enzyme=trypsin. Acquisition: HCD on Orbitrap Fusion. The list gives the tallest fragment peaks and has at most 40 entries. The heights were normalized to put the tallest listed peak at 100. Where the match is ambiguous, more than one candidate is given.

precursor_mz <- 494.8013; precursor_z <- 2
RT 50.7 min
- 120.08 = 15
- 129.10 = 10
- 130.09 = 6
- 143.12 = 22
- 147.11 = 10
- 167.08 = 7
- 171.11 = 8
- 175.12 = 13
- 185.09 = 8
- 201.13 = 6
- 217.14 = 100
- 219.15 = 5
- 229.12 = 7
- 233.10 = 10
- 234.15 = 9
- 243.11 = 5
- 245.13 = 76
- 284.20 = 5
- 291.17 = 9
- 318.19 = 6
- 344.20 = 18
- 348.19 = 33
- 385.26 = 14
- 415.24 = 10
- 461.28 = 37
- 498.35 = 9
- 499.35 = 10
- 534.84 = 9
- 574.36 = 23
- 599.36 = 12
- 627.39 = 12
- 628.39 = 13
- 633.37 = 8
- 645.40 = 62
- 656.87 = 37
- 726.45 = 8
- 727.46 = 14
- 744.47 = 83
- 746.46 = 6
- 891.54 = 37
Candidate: PFVAILGGSK
Reliability: high, 99%
Theoretical neutral mass: 987.5753 Da | Share of listed intensity explained: 76% | Bonds covered: 9 of 9 | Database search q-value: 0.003 | Measured neutral mass: 987.588 Da
Peak assignments: Imm-F 120.08, y1-H2O 129.10, y1-NH3 130.09, internal VA-CO 143.12, y1 147.11, internal VA 171.11, a2 217.14, y2 234.15, b2 245.13, internal VAI 284.20, y3 291.17, internal FVA 318.19, b3 344.20, y4 348.19, b4 415.24, y5 461.28, y6 574.36, y7-H2O 627.39, y7 645.40, y8-H2O 726.45, y8 744.47, y9 891.54